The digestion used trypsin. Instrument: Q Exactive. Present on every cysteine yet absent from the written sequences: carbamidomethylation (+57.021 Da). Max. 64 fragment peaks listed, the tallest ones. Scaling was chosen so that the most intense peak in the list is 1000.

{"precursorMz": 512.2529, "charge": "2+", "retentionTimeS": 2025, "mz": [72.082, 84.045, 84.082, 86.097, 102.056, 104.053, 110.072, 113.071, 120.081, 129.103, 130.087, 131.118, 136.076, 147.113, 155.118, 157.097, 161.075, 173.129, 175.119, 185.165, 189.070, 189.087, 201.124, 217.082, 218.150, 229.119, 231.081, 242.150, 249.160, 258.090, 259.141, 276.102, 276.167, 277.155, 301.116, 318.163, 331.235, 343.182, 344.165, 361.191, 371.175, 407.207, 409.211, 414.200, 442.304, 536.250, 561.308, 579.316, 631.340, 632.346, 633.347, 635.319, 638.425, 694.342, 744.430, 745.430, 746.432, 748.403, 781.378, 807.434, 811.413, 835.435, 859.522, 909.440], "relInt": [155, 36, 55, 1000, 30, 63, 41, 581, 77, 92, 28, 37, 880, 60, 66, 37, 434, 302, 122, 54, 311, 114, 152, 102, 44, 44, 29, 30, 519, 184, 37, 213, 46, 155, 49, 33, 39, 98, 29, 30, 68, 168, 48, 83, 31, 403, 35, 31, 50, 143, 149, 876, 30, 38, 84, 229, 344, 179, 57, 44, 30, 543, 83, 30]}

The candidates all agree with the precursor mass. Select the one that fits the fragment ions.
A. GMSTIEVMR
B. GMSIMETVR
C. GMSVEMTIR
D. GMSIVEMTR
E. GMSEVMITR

D (GMSIVEMTR). In terms of matched b and y ions, the counts are 5 for A, 7 for B, 5 for C, 10 for D and 6 for E.

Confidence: 99%
Peak annotations: 175.119 y1; 276.167 y2; 407.207 y3; 536.250 y4; 635.319 y5; 318.163 y5++; 748.403 y6; 835.435 y7; 189.070 b2; 276.102 b3; 259.141 y2-NH3; 258.090 b3-H2O; 371.175 b4-H2O; 161.075 a2; 173.129 internal SI-CO; 201.124 internal SI; 229.119 internal VE; 72.082 imm V; 84.045 imm E-H2O; 86.097 imm L/I; 102.056 imm E; 104.053 imm M
Likely also present: SELDVAFDK (2+), giving 147.113 y1; 217.082 b2; 409.211 y3; 579.316 y5; 694.342 y6; 807.434 y7